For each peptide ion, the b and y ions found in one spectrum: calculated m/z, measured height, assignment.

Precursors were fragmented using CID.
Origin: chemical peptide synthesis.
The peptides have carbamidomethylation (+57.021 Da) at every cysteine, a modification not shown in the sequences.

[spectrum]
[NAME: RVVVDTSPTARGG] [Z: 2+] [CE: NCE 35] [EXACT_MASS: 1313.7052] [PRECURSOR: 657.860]
MZ	height	annotation
256.177	10	b2
355.245	60	b3
427.740	30	b8²⁺
454.314	70	b4
480.741	30	y10²⁺
513.783	20	b10²⁺
530.275	20	y11²⁺
558.299	70	y6
569.341	869	b5
579.809	10	y12²⁺
591.833	310	b11²⁺
620.344	100	b12²⁺
645.331	50	y7
670.388	40	b6
746.379	999	y8
757.420	130	b7
854.473	20	b8
861.406	60	y9
955.521	60	b9
960.474	50	y10
1026.558	30	b10
1059.543	50	y11
1158.611	80	y12

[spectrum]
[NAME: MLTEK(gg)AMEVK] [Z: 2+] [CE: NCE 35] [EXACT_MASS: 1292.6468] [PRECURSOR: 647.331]
MZ	height	annotation
245.132	110	b2
246.181	220	y2
346.180	60	b3
375.224	140	y3
410.223	30	y6²⁺
475.222	60	b4
506.264	240	y4
525.268	999	y8²⁺
574.278	50	b9²⁺
577.301	320	y5
581.810	210	y9²⁺
717.360	160	b5
788.397	140	b6
819.439	300	y6
919.438	190	b7
948.482	240	y7
1048.480	250	b8
1049.530	709	y8
1147.549	290	b9
1162.614	30	y9

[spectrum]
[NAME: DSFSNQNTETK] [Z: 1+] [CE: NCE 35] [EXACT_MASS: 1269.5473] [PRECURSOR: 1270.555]
MZ	height	annotation
478.251	40	y4
592.294	80	y5
679.268	70	b6
720.352	60	y6
793.311	40	b7
834.395	110	y7
894.359	50	b8
921.427	160	y8
1023.401	60	b9
1068.496	110	y9
1124.449	40	b10
1155.528	999	y10

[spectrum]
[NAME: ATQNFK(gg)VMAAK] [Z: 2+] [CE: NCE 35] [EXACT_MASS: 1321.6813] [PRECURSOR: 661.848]
MZ	height	annotation
218.150	160	y2
260.152	10	y5²⁺
289.187	390	y3
301.151	50	b3
381.221	10	y6²⁺
402.704	10	b6²⁺
415.194	100	b4
420.228	949	y4
452.238	30	b7²⁺
454.755	60	y7²⁺
511.776	60	y8²⁺
517.758	50	b8²⁺
519.296	759	y5
553.277	30	b9²⁺
562.262	410	b5
575.805	649	y9²⁺
588.795	90	b10²⁺
626.329	450	y10²⁺
761.434	999	y6
804.400	300	b6
903.468	380	b7
908.502	539	y7
1022.545	949	y8
1034.509	380	b8
1105.546	390	b9
1150.604	140	y9
1176.583	360	b10

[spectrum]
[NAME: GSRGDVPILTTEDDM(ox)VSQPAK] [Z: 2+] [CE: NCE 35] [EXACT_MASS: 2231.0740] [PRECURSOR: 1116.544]
MZ	height	annotation
473.210	599	b5
530.293	100	y5
572.279	500	b6
629.362	100	y6
776.397	400	y7
782.416	500	b8
891.424	500	y8
895.500	799	b9
966.467	200	y18²⁺
996.547	500	b10
1006.451	200	y9
1043.491	100	b20²⁺
1088.034	100	y20²⁺
1226.638	200	b12
1236.541	100	y11
1337.589	200	y12
1341.664	999	b13
1450.673	200	y13
1456.691	799	b14
1660.810	300	y15
1702.795	100	b16
1759.878	300	y16
1917.886	400	b18